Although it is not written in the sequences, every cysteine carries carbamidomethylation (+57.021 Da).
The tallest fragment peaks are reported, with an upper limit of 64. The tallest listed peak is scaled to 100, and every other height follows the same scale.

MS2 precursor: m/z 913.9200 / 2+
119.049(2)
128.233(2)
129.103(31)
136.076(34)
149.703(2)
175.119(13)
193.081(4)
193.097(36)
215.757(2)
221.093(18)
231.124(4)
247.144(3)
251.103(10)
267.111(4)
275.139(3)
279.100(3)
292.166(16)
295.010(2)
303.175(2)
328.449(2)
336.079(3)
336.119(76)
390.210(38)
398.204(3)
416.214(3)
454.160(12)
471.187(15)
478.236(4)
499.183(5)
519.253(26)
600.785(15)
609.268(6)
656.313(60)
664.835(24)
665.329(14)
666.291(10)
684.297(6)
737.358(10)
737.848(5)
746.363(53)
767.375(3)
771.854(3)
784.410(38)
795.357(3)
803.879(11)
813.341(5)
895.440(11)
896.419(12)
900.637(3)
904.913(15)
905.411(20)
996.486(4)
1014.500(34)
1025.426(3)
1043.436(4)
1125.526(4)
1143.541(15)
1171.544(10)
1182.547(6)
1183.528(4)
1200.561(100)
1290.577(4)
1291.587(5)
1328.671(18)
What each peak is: y1 (175.119) | y2 (303.175) | y3 (390.210) | y4 (519.253) | y5 (656.313) | y6 (784.410) | y8 (1014.500) | y9 (1143.541) | y10 (1200.561) | y10^2 (600.785) | y11 (1328.671) | y11^2 (664.835) | y12^2 (746.363) | y13^2 (803.879) | b2 (221.093) | b3 (336.119) | b4 (499.183) | b6 (684.297) | b7 (813.341) | b9 (1043.436) | y6-NH3 (767.375) | y7-H2O (895.440) | y7-NH3 (896.419) | y8-H2O (996.486) | y9-H2O (1125.526) | y10-H2O (1182.547) | y10-NH3 (1183.528) | y12-H2O^2 (737.358) | y12-NH3^2 (737.848) | y13-NH3^2 (795.357) | b5-H2O (609.268) | b6-H2O (666.291) | b9-H2O (1025.426) | b11-H2O (1290.577) | a2 (193.097) | a4 (471.187) | p-H2O^2 (904.913) | p-NH3^2 (905.411) | internal YD-CO (251.103) | internal HE (267.111) | internal YD (279.100) | internal YK (292.166) | internal KGET (416.214) | imm. Y (136.076) | b11-H2O 13C (1291.587)
Proposed peptides: {"GYDYKGETEKHESQR": "99%"}
Calculated monoisotopic mass: 1825.8231 Da
Error: +1.3 ppm
Cleavages seen: 12 of 14
Protein's organism: Homo sapiens
Neutral mass: 1825.825 Da

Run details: Sample species: Homo sapiens. Fragmentation = HCD.